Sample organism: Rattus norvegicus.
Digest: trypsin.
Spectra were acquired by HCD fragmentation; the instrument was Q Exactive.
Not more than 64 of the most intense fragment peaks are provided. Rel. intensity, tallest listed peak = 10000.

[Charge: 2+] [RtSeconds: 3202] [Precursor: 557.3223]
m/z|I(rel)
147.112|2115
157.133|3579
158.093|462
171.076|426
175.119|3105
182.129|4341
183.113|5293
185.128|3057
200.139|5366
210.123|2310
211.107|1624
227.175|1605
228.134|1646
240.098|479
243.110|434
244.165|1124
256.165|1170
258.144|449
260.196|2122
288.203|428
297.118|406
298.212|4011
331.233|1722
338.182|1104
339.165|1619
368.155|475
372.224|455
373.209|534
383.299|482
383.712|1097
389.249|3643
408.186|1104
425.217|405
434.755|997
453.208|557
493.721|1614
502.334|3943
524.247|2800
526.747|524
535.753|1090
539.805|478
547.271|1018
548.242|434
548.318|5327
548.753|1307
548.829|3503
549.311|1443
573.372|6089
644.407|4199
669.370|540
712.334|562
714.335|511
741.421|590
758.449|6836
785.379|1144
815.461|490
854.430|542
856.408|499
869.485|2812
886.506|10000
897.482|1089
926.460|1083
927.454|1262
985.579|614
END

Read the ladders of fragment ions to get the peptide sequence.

The precursor appears at m/z 557.3223 with charge 2+; its neutral mass is 1112.630 Da.

y series (read from the C-terminus; start 19.018, water plus a proton):
y1 175.119: +156.101 = R
y2 288.203: +113.084 = L/I
y3 389.249: +101.046 = T
y4 502.334: +113.085 = L/I
y5 573.372: +71.038 = A
y6 644.407: +71.035 = A
y7 758.449: +114.042 = N
y8 886.506: +128.057 = Q
y9 985.579: +99.073 = V
The last y ion falls 128.06 short of MH+, which corresponds to Q

The spectrum matches QVQNAAITLR, whose calculated mass is 1112.630 Da. Note that the steps do not separate L from I.

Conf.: 0.99
Annotated peaks: int(AI-28) (157.133), y1-17 (158.093), y1 (175.119), int(AI) (185.128), a2 (200.139), b2-18 (210.123), b2-17 (211.107), b2 (228.134), int(QN) (243.110), int(AAI) (256.165), y2 (288.203), b3-18 (338.182), b3-17 (339.165), y3-17 (372.224), y3 (389.249), y8-18^2 (434.755), b4-17 (453.208), y4 (502.334), b5-17 (524.247), parent-18^2 (548.318), y5 (573.372), y6 (644.407), y7-17 (741.421), y7 (758.449), y8-17 (869.485), y8 (886.506), y9 (985.579)